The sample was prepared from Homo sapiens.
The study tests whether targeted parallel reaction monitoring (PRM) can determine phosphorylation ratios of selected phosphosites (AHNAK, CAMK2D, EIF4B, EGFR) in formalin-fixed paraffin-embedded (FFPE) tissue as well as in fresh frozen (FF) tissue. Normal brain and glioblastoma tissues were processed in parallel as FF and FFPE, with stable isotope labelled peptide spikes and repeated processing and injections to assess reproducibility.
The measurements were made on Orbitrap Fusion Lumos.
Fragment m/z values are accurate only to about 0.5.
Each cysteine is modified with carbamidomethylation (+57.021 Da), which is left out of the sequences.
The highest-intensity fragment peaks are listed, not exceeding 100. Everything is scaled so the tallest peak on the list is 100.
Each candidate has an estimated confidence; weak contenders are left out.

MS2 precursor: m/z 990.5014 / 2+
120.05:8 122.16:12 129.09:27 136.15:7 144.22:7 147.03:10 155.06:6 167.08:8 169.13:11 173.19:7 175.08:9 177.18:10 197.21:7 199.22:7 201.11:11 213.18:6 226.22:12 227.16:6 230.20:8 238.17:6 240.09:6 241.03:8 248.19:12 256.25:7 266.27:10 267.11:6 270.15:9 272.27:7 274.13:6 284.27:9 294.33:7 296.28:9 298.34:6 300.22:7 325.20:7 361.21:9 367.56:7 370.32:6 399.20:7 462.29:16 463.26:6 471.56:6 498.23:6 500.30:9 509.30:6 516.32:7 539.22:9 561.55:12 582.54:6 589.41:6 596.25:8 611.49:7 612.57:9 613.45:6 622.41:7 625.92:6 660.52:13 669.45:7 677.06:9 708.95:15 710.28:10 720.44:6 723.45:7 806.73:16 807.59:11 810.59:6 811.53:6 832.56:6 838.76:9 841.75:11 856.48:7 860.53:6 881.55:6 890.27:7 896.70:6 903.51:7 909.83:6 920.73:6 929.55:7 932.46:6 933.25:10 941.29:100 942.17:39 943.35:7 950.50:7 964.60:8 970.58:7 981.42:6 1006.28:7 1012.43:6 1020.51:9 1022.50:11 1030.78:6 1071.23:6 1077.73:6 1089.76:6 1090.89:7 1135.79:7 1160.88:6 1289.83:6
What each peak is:
941.29	prec-H3PO4++
129.09	y1-H2O+
462.29	y4+
708.95	y13++
660.52	y6+
561.55	y5+
248.19	y2+
841.75	y16-H3PO4++
1022.50	b10-H3PO4+
201.11	b2+
147.03	y1+
933.25	b8-NH3+
361.21	y3+
270.15	b3-H3PO4+
596.25	b11++
230.20	y2-H2O+
950.50	b8+
173.19	a2+
723.45	b7-H3PO4+
860.53	y8+
932.46	b8-H2O+
1030.78	y10+
463.26	y4+ isotope
Proposed sequence: AES[Phospho]PVKEEAVAEVVTITK (0.99)
Modified residues: phosphorylation on S3
Formula: C83H143N20O33P
Theoretical neutral mass: 1978.9864 Da
Error: +0.9 ppm
Cleavages seen: 11 of 17
Neutral mass: 1978.988 Da
Order not shown by the fragments: A1-E2, S3-V5, K6-E8, A9-V10